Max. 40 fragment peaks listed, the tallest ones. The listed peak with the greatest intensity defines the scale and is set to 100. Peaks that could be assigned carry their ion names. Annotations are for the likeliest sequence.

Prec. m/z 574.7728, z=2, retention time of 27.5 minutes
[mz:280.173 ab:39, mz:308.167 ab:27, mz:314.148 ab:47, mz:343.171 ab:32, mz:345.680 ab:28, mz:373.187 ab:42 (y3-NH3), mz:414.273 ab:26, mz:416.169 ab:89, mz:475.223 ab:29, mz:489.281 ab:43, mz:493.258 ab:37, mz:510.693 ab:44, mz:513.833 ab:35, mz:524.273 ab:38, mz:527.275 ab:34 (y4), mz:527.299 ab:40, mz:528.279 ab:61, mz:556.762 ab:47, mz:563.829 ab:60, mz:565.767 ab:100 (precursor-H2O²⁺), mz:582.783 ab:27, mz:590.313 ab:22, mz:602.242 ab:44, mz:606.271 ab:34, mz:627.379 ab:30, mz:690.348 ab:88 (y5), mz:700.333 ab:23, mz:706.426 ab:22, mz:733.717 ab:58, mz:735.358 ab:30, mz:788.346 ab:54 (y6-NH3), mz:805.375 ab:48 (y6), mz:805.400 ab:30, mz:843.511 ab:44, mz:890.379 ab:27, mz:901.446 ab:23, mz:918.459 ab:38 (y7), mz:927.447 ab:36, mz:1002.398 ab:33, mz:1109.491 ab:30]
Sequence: ETLDYHWGK, probability 99%
Molecular formula: C53H73N13O16
Calculated monoisotopic mass: 1147.5298 Da
Precursor error: +1.1 ppm
Bond coverage: 4 of 8
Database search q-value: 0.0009
Observed mass: 1147.531 Da
Residues the ladder does not order: E1-T2, H6-K9

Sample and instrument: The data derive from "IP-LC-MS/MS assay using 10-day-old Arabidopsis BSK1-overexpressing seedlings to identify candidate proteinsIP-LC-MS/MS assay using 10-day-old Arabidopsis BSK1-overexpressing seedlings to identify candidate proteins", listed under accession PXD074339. Material from Arabidopsis thaliana was analysed. Experimental condition: material: seedlings; time: 10 days; extract: anti-GFP immunoprecipitation. The proteins had been digested by trypsin. Spectra were recorded on timsTOF Pro using CID fragmentation.